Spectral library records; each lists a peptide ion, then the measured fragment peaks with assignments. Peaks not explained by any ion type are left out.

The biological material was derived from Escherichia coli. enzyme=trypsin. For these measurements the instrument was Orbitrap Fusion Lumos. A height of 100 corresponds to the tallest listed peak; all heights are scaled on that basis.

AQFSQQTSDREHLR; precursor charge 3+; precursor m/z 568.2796
172.1082 2 a2
175.1188 5 y1
183.0762 12 b2-NH3
200.1028 20 b2
212.1028 5 QT-H2O internal
230.1132 2 QT internal
355.7064 5 y5^2
425.2621 3 y3
507.2592 3 y8^2
562.7753 1 y9-NH3^2
571.2890 6 y9^2
626.8058 2 y10-NH3^2
635.3183 7 y10^2
669.8268 2 y11-H2O^2
670.3204 3 y11-NH3^2
678.8340 30 y11^2
710.4056 3 y5
743.3630 6 y12-H2O^2
743.8588 8 y12-NH3^2
752.3682 100 y12^2
807.8843 12 y13-NH3^2
Confidence: 99%

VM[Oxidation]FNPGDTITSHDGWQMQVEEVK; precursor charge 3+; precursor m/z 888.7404
183.1127 32 b2-CH4SO
246.1811 40 y2
247.1109 100 b2
270.1084 53 PGD internal
357.2126 21 y3-H2O
358.1607 18 VEE internal
371.1561 29 PGDT internal
375.2243 20 y3
394.1788 21 b3
409.1537 15 M[Oxidation]FN internal
484.2405 19 PGDTI internal
504.2666 47 y4
508.2220 11 b4
603.3345 32 y5
731.3932 19 y6
862.4333 17 y7
1078.9983 58 y19^2
1233.5933 20 y10
1348.6204 27 y11
1673.7594 25 y14
Confidence: 99%

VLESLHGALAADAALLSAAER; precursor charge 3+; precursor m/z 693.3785
157.1336 3 AL-CO internal
175.1189 14 y1
185.1284 3 AL internal
185.1648 17 a2
187.0713 4 AD internal
199.1804 5 LL-CO internal
201.1233 2 SL internal
213.1596 11 b2
227.1754 3 LL internal
258.1085 12 AAD internal
304.1614 4 y2
329.1455 3 AADA internal
342.2023 3 b3
371.1925 4 LAAD internal
375.1986 12 y3
446.2360 25 y4
460.7635 3 b9^2
496.2827 11 b10^2
531.8008 5 b11^2
533.2684 100 y5
580.3090 3 b12-H2O^2
589.3147 37 b12^2
624.8333 17 b13^2
628.3408 3 y6-H2O
646.3525 97 y6
660.3516 5 b14^2
679.3776 5 b6
759.4354 50 y7
807.4352 13 b8
830.4739 29 y8
901.5094 9 y9
920.5198 20 b9
991.5577 18 b10
1016.5356 7 y10
1062.5941 8 b11
1087.5731 5 y11
1177.6194 21 b12
1248.6576 13 b13
1319.6946 33 b14
1432.7802 5 b15
Confidence: 99%